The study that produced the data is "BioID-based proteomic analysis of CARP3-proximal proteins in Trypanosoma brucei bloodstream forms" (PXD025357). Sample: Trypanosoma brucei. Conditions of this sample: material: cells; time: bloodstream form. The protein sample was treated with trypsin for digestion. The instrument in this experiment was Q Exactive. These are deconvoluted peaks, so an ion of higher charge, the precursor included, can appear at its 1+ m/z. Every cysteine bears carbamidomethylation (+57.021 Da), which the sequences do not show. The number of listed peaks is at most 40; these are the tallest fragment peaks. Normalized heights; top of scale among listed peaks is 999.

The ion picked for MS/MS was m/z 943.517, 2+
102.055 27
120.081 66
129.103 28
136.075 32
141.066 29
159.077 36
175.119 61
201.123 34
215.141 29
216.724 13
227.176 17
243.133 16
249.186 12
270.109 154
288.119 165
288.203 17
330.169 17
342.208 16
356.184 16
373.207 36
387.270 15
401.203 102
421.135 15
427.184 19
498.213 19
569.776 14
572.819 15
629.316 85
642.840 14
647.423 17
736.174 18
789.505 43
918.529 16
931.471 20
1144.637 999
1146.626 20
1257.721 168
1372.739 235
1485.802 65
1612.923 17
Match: ASEILDLPEEAAFLVLR, 99%
PTMs: none | Calculated monoisotopic mass: 1885.0197 Da | Cleavages seen: 12 of 16 | Protein match: E3 ubiquitin-protein ligase (Tb06.4F7.690, Q585X6) | Position in protein: 60-76 | Protein's organism: Trypanosoma brucei | Observed mass: 1885.019 Da
Matched peaks:
102.055 27 Imm-E
120.081 66 Imm-F
129.103 28 ?
136.075 32 ?
141.066 29 b2-H2O
159.077 36 b2
175.119 61 y1
201.123 34 ?
215.141 29 internal EI-CO
216.724 13 ?
227.176 17 internal IL
243.133 16 internal EI
249.186 12 ?
270.109 154 b3-H2O
288.119 165 b3
288.203 17 y2
330.169 17 internal SEI
342.208 16 ?
356.184 16 ?
373.207 36 a4
387.270 15 y3
401.203 102 b4
421.135 15 ?
427.184 19 internal PEEA
498.213 19 ?
569.776 14 ?
572.819 15 y10++
629.316 85 b6
642.840 14 ?
647.423 17 y5
736.174 18 ?
789.505 43 y7
918.529 16 y8
931.471 20 ?
1144.637 999 y10
1146.626 20 ?
1257.721 168 y11
1372.739 235 y12
1485.802 65 y13
1612.923 17 ?